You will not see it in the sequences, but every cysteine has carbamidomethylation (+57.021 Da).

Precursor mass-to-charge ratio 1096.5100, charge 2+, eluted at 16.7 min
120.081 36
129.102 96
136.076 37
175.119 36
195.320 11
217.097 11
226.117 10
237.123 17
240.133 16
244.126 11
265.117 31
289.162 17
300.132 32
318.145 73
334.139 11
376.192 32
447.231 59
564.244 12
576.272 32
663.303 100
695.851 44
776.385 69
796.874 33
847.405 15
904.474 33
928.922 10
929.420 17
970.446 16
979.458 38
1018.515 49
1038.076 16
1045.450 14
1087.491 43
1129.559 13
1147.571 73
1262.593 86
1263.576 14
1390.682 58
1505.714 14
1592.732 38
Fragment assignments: 120.08: imm(F) | 136.08: imm(Y) | 175.12: y1 | 217.10: b2-H2O | 237.12: internal TY-CO | 244.13: internal DK | 265.12: internal TY | 289.16: y3 | 318.15: b3-H2O | 376.19: y4 | 447.23: y5 | 576.27: y6 | 663.30: y7 | 695.85: y13(2+) | 776.39: y8 | 796.87: y15(2+) | 847.41: y16(2+) | 904.47: y9 | 928.92: y17(2+) | 929.42: y17(2+) M+1 | 970.45: y18-H2O(2+) | 979.46: y18(2+) | 1018.52: y10 | 1045.45: b9 | 1087.49: p-H2O(2+) | 1129.56: y11-H2O | 1147.57: y11 | 1262.59: y12 | 1390.68: y13 | 1505.71: y14 | 1592.73: y15
Interpretation: FSTYTSDKDENKLSEASGGR
Estimated confidence: confident
Lower-ranked matches: n/a
Modifications: none
Calculated mass: 2191.0029 Da
Matched intensity: 84%
Bonds covered: 17 of 19
From protein: Zinc finger CCCH domain-containing protein 15 (ZC3H15, Q8WU90)
Protein positions: 355-374
Species: Homo sapiens
Precursor neutral mass: 2191.005 Da
Residues the ladder does not order: F1-S2

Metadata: The analysed material came from Homo sapiens. Recorded for this sample: strain: HUVEC (primary human umbilical vein endothelial cells); material: endothelial cells; treatment: interleukin 1-beta; extract: nuclear protein fraction; method: label-free DDA, Q Exactive. Cleaved with trypsin. Tandem mass spectra were obtained by HCD.